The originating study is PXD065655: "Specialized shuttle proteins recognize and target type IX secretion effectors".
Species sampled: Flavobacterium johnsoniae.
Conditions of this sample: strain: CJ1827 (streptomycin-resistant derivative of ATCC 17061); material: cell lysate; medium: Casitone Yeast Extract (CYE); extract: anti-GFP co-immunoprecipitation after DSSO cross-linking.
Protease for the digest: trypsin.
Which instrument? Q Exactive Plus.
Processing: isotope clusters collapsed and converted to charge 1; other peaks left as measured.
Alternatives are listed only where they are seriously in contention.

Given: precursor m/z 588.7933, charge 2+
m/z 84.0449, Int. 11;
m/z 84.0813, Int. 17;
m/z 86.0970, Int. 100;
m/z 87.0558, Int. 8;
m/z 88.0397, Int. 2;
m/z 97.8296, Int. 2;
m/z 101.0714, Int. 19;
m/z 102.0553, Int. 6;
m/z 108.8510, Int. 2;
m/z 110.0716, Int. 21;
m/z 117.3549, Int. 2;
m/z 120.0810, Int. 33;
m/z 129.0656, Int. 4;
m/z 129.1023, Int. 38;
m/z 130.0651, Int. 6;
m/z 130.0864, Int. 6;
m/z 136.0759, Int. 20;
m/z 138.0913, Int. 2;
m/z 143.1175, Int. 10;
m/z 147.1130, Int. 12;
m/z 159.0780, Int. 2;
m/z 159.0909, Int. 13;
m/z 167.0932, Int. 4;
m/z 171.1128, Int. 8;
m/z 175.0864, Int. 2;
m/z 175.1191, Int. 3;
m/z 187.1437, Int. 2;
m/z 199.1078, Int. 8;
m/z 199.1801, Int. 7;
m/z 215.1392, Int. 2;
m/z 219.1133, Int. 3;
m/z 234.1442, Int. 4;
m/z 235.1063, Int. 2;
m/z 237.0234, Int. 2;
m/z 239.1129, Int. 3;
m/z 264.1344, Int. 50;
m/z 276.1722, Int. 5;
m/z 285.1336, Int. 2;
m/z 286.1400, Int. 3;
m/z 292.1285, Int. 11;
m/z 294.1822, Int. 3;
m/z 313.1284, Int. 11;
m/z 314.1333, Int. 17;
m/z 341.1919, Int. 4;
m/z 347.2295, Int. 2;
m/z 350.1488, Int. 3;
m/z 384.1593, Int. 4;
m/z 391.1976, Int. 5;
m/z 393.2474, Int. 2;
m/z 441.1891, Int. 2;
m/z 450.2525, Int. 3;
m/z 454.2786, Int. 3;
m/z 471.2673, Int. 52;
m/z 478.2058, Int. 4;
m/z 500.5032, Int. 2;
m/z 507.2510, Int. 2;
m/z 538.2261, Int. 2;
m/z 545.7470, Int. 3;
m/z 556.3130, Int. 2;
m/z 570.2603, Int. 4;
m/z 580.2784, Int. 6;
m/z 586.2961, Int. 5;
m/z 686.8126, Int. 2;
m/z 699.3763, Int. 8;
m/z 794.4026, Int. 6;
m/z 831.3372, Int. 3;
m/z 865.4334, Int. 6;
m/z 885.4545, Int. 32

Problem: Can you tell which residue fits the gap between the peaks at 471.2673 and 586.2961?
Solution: The residue matching the gap of 115.0288 is aspartate (D), residue mass 115.0269.

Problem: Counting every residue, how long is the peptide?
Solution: Peptide length = 9 residues.

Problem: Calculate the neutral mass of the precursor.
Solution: 1175.572 Da, the result of (m/z minus 1.00728) times 2.

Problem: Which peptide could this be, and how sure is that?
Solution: (cam)-AYWLDPAQR (confidence 85%)

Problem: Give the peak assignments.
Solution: 84.0449 is immonium Q-NH3 | 86.0970 is immonium L/I | 88.0397 is immonium D | 101.0714 is a(1) | 129.0656 is b(1) | 136.0759 is immonium Y | 159.0909 is immonium W | 175.1191 is y(1) | 264.1344 is a(2) | 285.1336 is y(5)-NH3++ | 292.1285 is b(2) | 350.1488 is int(YW) | 471.2673 is y(4) | 478.2058 is b(3) | 580.2784 is p-NH3++ | 586.2961 is y(5) | 699.3763 is y(6) | 885.4545 is y(7)

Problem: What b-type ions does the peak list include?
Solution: b1, b2 and b3.

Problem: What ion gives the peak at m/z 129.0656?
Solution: The identity of the m/z 129.0656 peak is b(1): the first residue (A), charge 1+.

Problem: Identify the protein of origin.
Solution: GldJ (gldJ, Q8KRM8), residues 520 to 528; it is shared, with other genes numbering 1.

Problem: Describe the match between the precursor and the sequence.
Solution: The deviation from the calculated m/z of 588.7935 is -0.3 ppm.